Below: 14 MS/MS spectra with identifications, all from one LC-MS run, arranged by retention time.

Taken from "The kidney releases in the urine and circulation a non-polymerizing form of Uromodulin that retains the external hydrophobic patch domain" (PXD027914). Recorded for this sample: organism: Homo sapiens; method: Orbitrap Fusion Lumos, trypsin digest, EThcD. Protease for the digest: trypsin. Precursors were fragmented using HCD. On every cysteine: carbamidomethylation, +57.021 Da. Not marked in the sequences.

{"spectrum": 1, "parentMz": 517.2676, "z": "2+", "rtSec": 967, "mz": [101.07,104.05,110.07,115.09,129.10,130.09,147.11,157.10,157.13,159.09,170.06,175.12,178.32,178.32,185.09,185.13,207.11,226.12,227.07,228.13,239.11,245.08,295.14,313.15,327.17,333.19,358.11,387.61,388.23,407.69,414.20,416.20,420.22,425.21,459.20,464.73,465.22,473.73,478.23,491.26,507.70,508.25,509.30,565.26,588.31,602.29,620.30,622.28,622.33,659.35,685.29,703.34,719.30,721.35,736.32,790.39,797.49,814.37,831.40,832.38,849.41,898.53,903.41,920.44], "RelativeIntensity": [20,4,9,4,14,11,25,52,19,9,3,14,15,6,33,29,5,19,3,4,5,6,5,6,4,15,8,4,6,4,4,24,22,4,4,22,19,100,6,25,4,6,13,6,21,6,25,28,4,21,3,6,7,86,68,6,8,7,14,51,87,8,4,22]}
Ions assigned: 157.13 a2, 175.12 y1, 185.13 b2, 416.20 y8-H2O++, 425.21 y8++, 478.23 y4, 565.26 y5, 622.28 y6, 719.30 y7-NH3, 736.32 y7, 831.40 y8-H2O, 832.38 y8-NH3, 849.41 y8, 903.41 y9-NH3, 920.44 y9
Suggested sequence: IAINGSTSDR, high
Error: +0.6 ppm
Bonds covered: 7 of 9
Further peaks fit a co-eluting peptide: SPQTEASWK (2+, m/z 517.25): 147.11 y1, 185.09 b2, 313.15 b3, 333.19 y2, 414.20 b4, 420.22 y3, 491.26 y4, 620.30 y5, 721.35 y6

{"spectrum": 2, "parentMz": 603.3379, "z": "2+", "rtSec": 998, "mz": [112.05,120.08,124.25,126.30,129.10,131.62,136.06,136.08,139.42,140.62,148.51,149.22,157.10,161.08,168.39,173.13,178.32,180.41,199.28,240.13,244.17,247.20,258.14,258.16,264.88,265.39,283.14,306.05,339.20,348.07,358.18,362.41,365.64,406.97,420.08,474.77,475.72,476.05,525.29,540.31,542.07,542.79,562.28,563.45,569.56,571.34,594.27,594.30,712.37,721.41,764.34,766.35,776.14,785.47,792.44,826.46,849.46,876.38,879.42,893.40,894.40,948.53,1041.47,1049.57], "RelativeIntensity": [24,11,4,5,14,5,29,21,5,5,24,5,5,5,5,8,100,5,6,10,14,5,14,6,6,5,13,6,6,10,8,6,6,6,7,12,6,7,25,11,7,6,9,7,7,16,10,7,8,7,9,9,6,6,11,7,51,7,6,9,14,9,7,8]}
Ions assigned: 129.10 a2, 157.10 b2, 240.13 b3-H2O, 258.14 b3, 339.20 b4-H2O, 474.77 y9++, 525.29 y10++, 571.34 prec-CH4SO++, 721.41 y6, 785.47 y8-CH4SO, 792.44 y7, 849.46 y8, 948.53 y9, 1049.57 y10
Suggested sequence: GVTVGAM[+15.9949]TGLRK, fairly high
Error: +1.2 ppm
Bonds covered: 5 of 11

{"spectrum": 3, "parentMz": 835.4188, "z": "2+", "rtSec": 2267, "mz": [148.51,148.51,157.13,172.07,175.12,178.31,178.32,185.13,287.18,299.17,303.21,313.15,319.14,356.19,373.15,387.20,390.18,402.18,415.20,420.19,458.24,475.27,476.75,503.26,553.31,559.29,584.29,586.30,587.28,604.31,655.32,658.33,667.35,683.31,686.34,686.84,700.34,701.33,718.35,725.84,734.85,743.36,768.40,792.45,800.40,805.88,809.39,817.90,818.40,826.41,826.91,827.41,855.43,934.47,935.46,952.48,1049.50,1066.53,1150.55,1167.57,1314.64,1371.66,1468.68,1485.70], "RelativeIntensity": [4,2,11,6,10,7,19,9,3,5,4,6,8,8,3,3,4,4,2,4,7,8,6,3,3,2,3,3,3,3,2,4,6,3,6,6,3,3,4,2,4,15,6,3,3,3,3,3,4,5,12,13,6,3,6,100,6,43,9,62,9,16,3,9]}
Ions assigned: 157.13 a2, 172.07 int(NG), 175.12 y1, 185.13 b2, 299.17 b3, 303.21 y2, 313.15 int(TNP), 319.14 int(NGF), 356.19 b4, 420.19 int(NGFT), 475.27 a5, 476.75 y8++, 503.26 b5, 553.31 y4, 584.29 y10++, 586.30 b6-H2O, 587.28 b6-NH3, 604.31 b6, 667.35 y5, 686.34 y12++, 686.84 y12++ iso1, 700.34 b7-H2O, 701.33 b7-NH3, 718.35 b7, 734.85 y13-NH3++, 743.36 y13++, 768.40 y6, 826.41 prec-H2O++, 826.91 prec-NH3++, 827.41 prec-NH3++ iso1, 855.43 y7, 934.47 y8-H2O, 935.46 y8-NH3, 952.48 y8, 1049.50 y9-NH3, 1066.53 y9, 1150.55 y10-NH3, 1167.57 y10, 1314.64 y11, 1371.66 y12, 1468.68 y13-NH3, 1485.70 y13
Suggested sequence: ALNGFTNPSTNSYKR, high
Error: +0.6 ppm
Bonds covered: 12 of 14

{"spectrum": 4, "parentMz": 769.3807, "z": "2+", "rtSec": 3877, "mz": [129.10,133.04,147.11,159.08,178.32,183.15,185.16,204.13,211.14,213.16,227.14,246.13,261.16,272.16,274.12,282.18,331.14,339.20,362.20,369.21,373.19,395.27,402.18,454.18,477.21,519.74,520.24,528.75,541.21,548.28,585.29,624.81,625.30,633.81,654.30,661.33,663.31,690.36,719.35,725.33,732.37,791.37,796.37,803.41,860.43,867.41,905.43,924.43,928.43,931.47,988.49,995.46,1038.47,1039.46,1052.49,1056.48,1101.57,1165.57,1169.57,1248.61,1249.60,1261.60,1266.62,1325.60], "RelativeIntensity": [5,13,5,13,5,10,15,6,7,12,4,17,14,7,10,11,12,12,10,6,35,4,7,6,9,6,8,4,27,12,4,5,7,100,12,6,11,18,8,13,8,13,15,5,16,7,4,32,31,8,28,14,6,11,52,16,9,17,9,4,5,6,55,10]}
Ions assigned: 129.10 y1-H2O, 133.04 imm C(cam), 147.11 y1, 185.16 a2, 213.16 b2, 272.16 int(AIS), 331.14 int(CLG), 373.19 b3, 402.18 int(CLGA), 454.18 y3, 477.21 y4-CH4SO, 541.21 y4, 654.30 y5, 661.33 y6-CH4SO, 663.31 y13++, 725.33 y6, 732.37 y7-CH4SO, 796.37 y7, 803.41 y8-CH4SO, 860.43 y9-CH4SO, 867.41 y8, 924.43 y9, 931.47 y10-CH4SO, 988.49 y11-CH4SO, 995.46 y10, 1052.49 y11, 1101.57 y12-CH4SO, 1165.57 y12, 1261.60 y13-CH4SO, 1325.60 y13
Suggested sequence: IVCLGAGAAAISCM[+15.9949]K, high
Error: +0.4 ppm
Bonds covered: 12 of 14

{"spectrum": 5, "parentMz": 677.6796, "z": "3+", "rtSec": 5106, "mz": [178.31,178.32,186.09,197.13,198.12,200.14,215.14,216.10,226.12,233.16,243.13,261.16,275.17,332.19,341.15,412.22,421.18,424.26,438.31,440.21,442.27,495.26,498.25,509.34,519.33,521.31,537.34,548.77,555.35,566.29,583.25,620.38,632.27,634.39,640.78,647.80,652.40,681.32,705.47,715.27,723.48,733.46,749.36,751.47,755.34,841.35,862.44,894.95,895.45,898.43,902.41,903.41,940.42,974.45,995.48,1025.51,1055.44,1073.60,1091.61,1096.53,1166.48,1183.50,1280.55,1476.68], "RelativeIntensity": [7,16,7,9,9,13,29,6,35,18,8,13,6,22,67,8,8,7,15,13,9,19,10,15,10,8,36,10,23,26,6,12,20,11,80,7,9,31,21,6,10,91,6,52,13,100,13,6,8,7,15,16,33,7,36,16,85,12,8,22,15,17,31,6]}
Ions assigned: 186.09 int(GGA), 197.13 int(PV), 198.12 int(PQ-CO), 200.14 y2-H2O, 215.14 a2, 226.12 int(PQ), 243.13 b2, 275.17 y3, 332.19 y4, 341.15 int(PQD), 421.18 y8++, 424.26 b4-H2O, 438.31 int(KLPV), 440.21 int(VPQD), 442.27 b4, 495.26 y5, 537.34 b5-H2O, 555.35 b5, 566.29 y6, 583.25 y11-H2O++, 632.27 y12-NH3++, 634.39 b6-H2O, 640.78 y12++, 652.40 b6, 681.32 y7, 715.27 int(PQDVCD), 723.48 a7, 733.46 b7-H2O, 751.47 b7, 841.35 y8, 894.95 y17++, 895.45 y17++ iso1, 898.43 b17-H2O++, 940.42 y9, 1055.44 y10, 1073.60 b10-H2O, 1091.61 b10, 1166.48 y11-NH3, 1183.50 y11, 1280.55 y12, 1476.68 y14
Suggested sequence: ELAKLPVPQDVCDAYGGAK, high
Error: +1.3 ppm
Bonds covered: 14 of 18

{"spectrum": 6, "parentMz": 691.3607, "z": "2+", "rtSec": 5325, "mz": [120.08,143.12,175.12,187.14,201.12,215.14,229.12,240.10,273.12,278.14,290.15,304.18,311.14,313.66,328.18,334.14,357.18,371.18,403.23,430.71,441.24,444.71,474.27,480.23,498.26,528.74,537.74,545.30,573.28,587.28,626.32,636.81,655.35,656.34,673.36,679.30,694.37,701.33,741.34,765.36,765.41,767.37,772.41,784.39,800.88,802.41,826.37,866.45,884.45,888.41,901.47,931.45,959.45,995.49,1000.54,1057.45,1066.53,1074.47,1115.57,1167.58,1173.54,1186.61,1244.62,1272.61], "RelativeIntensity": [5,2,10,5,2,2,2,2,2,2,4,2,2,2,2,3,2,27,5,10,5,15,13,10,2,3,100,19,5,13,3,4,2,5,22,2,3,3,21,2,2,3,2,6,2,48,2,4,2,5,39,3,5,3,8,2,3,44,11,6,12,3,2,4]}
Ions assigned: 175.12 y1, 187.14 a2, 215.14 b2, 694.37 y5, 765.41 y6, 866.45 y7, 995.49 y8, 1066.53 y9, 1167.58 y10
Suggested sequence: TLTAETAYWIGR, fairly high
Error: +2.2 ppm
Bonds covered: 7 of 11

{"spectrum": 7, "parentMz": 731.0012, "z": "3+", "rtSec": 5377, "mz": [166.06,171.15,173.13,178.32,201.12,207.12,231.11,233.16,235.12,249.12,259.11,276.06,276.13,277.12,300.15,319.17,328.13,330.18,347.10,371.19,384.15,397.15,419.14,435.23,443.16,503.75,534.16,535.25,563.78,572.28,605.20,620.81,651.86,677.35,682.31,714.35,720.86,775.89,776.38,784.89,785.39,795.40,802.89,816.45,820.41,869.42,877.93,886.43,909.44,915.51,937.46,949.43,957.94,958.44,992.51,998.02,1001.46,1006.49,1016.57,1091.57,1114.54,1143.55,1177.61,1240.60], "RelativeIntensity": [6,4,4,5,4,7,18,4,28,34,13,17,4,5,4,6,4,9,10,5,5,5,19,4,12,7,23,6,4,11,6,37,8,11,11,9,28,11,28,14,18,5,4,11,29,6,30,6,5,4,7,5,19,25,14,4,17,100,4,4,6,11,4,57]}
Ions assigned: 207.12 int(PH-CO), 235.12 int(PH), 249.12 a2, 259.11 b2-H2O, 276.06 int(CD), 277.12 b2, 319.17 y3, 347.10 int(CDA), 419.14 b3-H2O, 435.23 int(SLPH), 503.75 y9++, 534.16 b4-H2O, 535.25 y5, 572.28 y10++, 605.20 b5-H2O, 620.81 y11++, 677.35 y12++, 682.31 y6, 720.86 y13++, 775.89 y14-H2O++, 776.38 y14-NH3++, 784.89 y14++, 785.39 y14++ iso1, 795.40 y7, 820.41 y15++, 869.42 y16-NH3++, 877.93 y16++, 909.44 y8, 949.43 y17-NH3++, 957.94 y17++, 958.44 y17++ iso1, 1006.49 y9, 1143.55 y10, 1240.60 y11
Suggested sequence: EFCDAQSLPHPNIFSESGR, high
Error: +0.8 ppm
Bonds covered: 14 of 18
Further peaks fit a co-eluting peptide: LSFIDTAGYTM[+15.9949]VK (2+, m/z 731.37): 201.12 b2, 714.35 y6, 886.43 y8, 1001.46 y9, 1114.54 y10

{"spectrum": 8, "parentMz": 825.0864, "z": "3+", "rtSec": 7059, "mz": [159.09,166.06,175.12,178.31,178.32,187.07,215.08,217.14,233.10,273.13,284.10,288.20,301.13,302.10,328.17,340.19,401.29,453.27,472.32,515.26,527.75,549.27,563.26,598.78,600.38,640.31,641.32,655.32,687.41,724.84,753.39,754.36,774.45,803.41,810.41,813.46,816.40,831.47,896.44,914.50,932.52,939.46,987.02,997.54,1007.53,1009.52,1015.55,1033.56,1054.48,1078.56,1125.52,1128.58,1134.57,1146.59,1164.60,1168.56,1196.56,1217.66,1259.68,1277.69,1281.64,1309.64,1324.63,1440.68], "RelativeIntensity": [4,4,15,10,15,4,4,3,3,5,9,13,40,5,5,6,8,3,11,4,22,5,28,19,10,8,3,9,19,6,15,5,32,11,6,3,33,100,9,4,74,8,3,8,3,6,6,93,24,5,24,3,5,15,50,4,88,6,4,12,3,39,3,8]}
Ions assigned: 175.12 y1, 187.07 int(GE), 215.08 int(MT-H2O), 233.10 int(MT), 273.13 a2, 288.20 y2, 301.13 b2, 302.10 int(GED), 340.19 int(PEL), 401.29 y3, 453.27 int(PELL), 472.32 y4, 527.75 b9++, 563.26 b10++, 598.78 b11++, 600.38 y5, 640.31 b5, 655.32 b12++, 687.41 y6, 753.39 b6, 774.45 y7, 810.41 b7, 813.46 y8-H2O, 831.47 y8, 914.50 y9-H2O, 932.52 y9, 939.46 b8, 1015.55 y10-H2O, 1033.56 y10, 1054.48 b9, 1078.56 y21-NH3++, 1125.52 b10, 1146.59 y11-H2O, 1164.60 y11, 1168.56 a11, 1196.56 b11, 1259.68 y12-H2O, 1277.69 y12, 1281.64 a12, 1309.64 b12, 1440.68 b13
Suggested sequence: YHPELLGEDAALMTTGSSQALLR, high
Error: +2.2 ppm
Bonds covered: 19 of 22

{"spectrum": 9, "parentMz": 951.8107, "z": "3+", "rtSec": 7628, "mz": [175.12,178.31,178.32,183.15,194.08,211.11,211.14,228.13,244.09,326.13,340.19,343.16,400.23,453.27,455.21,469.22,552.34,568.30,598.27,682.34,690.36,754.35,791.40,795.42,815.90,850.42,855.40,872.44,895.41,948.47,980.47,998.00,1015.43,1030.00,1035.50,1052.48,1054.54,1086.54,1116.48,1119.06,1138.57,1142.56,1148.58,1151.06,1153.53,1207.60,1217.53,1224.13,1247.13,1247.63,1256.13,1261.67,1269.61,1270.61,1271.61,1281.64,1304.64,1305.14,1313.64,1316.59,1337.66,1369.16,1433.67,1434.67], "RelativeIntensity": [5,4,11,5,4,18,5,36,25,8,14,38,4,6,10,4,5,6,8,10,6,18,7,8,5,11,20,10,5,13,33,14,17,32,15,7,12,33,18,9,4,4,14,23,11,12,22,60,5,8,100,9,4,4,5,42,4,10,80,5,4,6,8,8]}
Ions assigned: 175.12 y1, 183.15 int(PL-CO), 211.11 b2-NH3, 211.14 int(PL), 228.13 b2, 244.09 int(QD), 326.13 b3-NH3, 340.19 int(PLE), 343.16 b3, 453.27 int(PLEI), 455.21 int(DPLE), 469.22 y3, 552.34 int(PLEIV), 598.27 y4, 682.34 b6, 690.36 y6-CH4SO, 754.35 y6, 791.40 y7-CH4SO, 795.42 b7, 855.40 y7, 895.41 y15++, 948.47 y17-CH4SO++, 980.47 y17++, 998.00 y18-CH4SO++, 1015.43 y8, 1030.00 y18++, 1052.48 y9-CH4SO, 1054.54 y19-CH4SO++, 1086.54 y19++, 1116.48 y9, 1119.06 y20-CH4SO++, 1142.56 y20-NH3++, 1151.06 y20++, 1153.53 y10-CH4SO, 1207.60 y21++, 1217.53 y10, 1224.13 y22-CH4SO++, 1247.13 y22-H2O++, 1247.63 y22-NH3++, 1256.13 y22++, 1281.64 y23-CH4SO++, 1304.64 y23-H2O++, 1305.14 y23-NH3++, 1313.64 y23++, 1316.59 y11, 1369.16 y24-NH3++
Suggested sequence: VQDPLEIVGLRDTTVTTCTGVEM[+15.9949]FR, high
Error: +1.9 ppm
Bonds covered: 17 of 24

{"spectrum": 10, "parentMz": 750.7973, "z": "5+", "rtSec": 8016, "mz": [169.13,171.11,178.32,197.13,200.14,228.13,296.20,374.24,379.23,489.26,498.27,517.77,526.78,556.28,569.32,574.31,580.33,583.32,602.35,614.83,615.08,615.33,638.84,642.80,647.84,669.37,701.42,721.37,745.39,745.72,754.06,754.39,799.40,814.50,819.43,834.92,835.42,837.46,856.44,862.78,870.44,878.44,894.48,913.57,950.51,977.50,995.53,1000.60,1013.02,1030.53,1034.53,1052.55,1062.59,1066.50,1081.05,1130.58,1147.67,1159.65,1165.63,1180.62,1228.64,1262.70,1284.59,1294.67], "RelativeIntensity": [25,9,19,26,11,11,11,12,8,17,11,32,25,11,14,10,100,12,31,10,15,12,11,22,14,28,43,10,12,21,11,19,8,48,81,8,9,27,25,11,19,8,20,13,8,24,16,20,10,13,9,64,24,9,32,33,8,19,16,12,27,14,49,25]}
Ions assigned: 169.13 int(PV-CO), 171.11 int(GL), 197.13 int(PV), 200.14 int(NI-CO), 228.13 int(NI), 296.20 int(PVV), 374.24 y3, 489.26 y4, 498.27 b11++, 517.77 b12-H2O++, 526.78 b12++, 556.28 b6, 574.31 b13-H2O++, 583.32 b13++, 602.35 y5, 638.84 b14-H2O++, 647.84 b14++, 669.37 b7, 701.42 y6, 754.06 y20+++, 754.39 y20+++ iso1, 814.50 y7, 819.43 y22+++, 837.46 b9, 894.48 b10, 913.57 y8, 950.51 y17++, 995.53 b11, 1000.60 y9, 1030.53 y18++, 1034.53 b12-H2O, 1052.55 b12, 1081.05 y19++, 1130.58 y20++, 1147.67 y10, 1165.63 b13, 1228.64 y22++, 1262.70 y11, 1294.67 b14
Suggested sequence: GGGLDRLPAGTGIEPVVTCSHGEVKDFSVLVLDNIK, high
Error: +1.1 ppm
Bonds covered: 21 of 35

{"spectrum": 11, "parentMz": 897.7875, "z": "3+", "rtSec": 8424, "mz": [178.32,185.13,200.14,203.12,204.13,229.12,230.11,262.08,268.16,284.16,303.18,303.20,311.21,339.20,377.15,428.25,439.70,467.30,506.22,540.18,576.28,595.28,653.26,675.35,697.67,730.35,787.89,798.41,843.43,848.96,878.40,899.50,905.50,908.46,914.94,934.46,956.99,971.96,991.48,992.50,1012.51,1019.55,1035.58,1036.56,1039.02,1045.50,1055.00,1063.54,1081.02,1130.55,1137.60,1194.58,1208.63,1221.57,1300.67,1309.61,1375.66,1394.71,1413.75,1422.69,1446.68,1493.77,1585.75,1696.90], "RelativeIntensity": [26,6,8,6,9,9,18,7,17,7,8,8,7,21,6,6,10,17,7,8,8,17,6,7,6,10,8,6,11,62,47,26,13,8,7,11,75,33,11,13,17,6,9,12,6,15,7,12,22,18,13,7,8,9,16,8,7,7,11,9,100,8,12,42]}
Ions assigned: 204.13 y2, 230.11 b2, 284.16 int(PSV), 303.20 y3, 377.15 b3, 506.22 int(NYDL), 540.18 int(M[+15.9949]NYD), 848.96 y15++, 899.50 y8, 905.50 y16++, 1019.55 y18++, 1036.56 y9, 1137.60 y10, 1300.67 y11, 1413.75 y12, 1696.90 y15
Suggested sequence: TQM[+15.9949]NYDLIPSVIYTHPEIAWVGK, high
Error: -0.3 ppm
Bonds covered: 12 of 22

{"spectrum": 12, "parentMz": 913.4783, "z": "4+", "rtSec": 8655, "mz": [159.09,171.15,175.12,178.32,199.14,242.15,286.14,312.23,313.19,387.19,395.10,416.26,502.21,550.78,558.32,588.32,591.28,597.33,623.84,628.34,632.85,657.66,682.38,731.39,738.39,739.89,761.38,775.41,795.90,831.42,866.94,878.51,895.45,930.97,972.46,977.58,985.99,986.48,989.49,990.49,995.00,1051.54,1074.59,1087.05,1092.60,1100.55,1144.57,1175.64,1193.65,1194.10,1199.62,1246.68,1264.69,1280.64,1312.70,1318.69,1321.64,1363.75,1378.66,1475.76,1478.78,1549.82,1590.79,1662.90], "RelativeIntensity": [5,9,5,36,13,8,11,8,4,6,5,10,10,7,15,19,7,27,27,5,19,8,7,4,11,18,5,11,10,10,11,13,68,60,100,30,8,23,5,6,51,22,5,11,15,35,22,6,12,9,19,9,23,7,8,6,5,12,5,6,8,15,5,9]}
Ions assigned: 171.15 a2, 175.12 y1, 199.14 b2, 242.15 int(IQ), 286.14 int(AVD), 312.23 b3, 313.19 int(AIQ), 387.19 int(AVDT), 416.26 y3, 550.78 y9++, 588.32 b12-H2O++, 597.33 b12++, 623.84 b13-H2O++, 628.34 y5, 632.85 b13++, 682.38 b14++, 738.39 y12++, 739.89 b15++, 775.41 b16++, 795.90 y13++, 831.42 y14++, 866.94 y15++, 878.51 b9, 895.45 y16++, 930.97 y17++, 972.46 y8, 977.58 b10, 985.99 y18-H2O++, 986.48 y18-NH3++, 995.00 y18++, 1051.54 y19++, 1074.59 b11-H2O, 1087.05 y20++, 1092.60 b11, 1100.55 y9, 1144.57 y21++, 1175.64 b12-H2O, 1193.65 b12, 1194.10 y22++, 1199.62 y10, 1246.68 b13-H2O, 1264.69 b13, 1312.70 y11, 1363.75 b14, 1475.76 y12, 1478.78 b15, 1549.82 b16, 1590.79 y13, 1662.90 b17
Suggested sequence: VVIVTAHSAVDTAVDAIQAGAADYLVKPCSPDQLR, high
Error: +1.8 ppm
Bonds covered: 24 of 34

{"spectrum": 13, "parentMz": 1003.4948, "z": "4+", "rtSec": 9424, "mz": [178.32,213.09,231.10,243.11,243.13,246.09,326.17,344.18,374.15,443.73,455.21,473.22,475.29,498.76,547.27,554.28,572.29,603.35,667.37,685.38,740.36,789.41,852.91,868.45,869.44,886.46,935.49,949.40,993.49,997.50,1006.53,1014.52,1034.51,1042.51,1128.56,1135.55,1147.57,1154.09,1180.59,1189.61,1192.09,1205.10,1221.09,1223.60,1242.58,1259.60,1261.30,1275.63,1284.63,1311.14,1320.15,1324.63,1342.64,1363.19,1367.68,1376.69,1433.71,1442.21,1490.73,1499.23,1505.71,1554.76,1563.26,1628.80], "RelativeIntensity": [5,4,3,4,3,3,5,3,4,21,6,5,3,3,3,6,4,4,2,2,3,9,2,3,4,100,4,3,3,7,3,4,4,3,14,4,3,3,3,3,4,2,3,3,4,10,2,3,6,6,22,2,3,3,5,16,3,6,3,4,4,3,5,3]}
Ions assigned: 213.09 b2-H2O, 231.10 b2, 243.11 int(NQ), 243.13 int(LE), 246.09 int(MN), 326.17 b3-H2O, 344.18 b3, 374.15 int(MNQ), 443.73 y8++, 455.21 b4-H2O, 473.22 b4, 475.29 y4, 498.76 y9-H2O++, 554.28 b5-H2O, 572.29 b5, 603.35 y5, 667.37 b6-H2O, 685.38 b6, 789.41 y7, 852.91 b15++, 868.45 y8-H2O, 869.44 y8-NH3, 886.46 y8, 997.50 y9-NH3, 1014.52 y9, 1042.51 b28+++, 1128.56 y10, 1135.55 b20++, 1154.09 y21++, 1180.59 y22-H2O++, 1189.61 y22++, 1192.09 b21++, 1242.58 y11-NH3, 1259.60 y11, 1275.63 b23-H2O++, 1284.63 b23++, 1311.14 b24-H2O++, 1320.15 b24++, 1324.63 b12-H2O, 1342.64 b12, 1367.68 b25-H2O++, 1376.69 b25++, 1433.71 b26-NH3++, 1442.21 b26++, 1490.73 b27-NH3++, 1499.23 b27++, 1505.71 b13, 1554.76 y14-NH3, 1563.26 b28++, 1628.80 y15
Suggested sequence: ETLEVLGVHCFGYQASEIVHIGQAIMNQPGEQNTLK, fairly high
Error: -4.1 ppm
Bonds covered: 20 of 35

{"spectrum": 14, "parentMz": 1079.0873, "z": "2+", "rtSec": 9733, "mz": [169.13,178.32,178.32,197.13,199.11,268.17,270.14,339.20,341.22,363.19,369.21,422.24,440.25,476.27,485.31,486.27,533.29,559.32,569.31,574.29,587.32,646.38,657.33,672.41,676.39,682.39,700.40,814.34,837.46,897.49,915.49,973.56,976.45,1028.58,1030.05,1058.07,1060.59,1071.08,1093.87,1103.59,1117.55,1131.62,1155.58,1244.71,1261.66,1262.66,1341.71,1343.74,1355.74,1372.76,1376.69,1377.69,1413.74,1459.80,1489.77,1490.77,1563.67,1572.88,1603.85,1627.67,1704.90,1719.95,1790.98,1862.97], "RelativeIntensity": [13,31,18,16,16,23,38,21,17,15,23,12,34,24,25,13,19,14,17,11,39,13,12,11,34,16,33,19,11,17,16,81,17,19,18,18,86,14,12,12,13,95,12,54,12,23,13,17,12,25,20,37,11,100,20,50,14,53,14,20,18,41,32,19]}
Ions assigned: 169.13 a2, 197.13 b2, 476.27 y4, 533.29 y5, 646.38 y6, 1103.59 y10, 1261.66 y12, 1376.69 y13, 1489.77 y14
Suggested sequence: VPVGTTIIDSATQEVIGDLTK, fairly high
Error: +1.1 ppm
Bonds covered: 8 of 20